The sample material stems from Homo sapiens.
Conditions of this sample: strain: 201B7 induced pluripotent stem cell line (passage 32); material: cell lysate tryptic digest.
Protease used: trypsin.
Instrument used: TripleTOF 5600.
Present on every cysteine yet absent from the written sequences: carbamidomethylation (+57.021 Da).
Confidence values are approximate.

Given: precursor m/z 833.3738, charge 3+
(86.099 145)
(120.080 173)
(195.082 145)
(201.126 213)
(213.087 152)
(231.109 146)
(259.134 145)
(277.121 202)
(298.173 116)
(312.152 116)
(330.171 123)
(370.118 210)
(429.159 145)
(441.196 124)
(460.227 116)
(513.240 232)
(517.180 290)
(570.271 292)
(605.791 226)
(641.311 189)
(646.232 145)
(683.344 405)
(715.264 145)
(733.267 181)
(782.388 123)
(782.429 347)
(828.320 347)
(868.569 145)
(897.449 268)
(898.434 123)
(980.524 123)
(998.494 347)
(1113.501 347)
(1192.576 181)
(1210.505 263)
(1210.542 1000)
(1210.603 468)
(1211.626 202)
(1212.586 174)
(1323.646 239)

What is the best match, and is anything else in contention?
[Gln->pyro-Glu]-QEEFESIEEALPDTDVLYMTR (99%)

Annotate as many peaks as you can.
570.27 y4, 683.34 y5, 782.43 y6, 897.45 y7, 998.49 y8, 605.79 y10(2+), 1323.65 y11, 370.12 b3, 646.23 b5, 733.27 b6, 277.12 y4-NH3(2+), 1192.58 y10-H2O, 715.26 b6-H2O, 213.09 a2, 429.16 internal-PDTD, 641.31 internal-PDTDVL, 86.10 L/I immonium, 120.08 F immonium

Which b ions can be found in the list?
b3, b5 and b6.

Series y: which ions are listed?
y4, y5, y6, y7, y8, y10 and y11.

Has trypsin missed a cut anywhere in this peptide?
No, none.

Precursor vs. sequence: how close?
Error in ppm: -8.4 (calculated m/z 833.3808).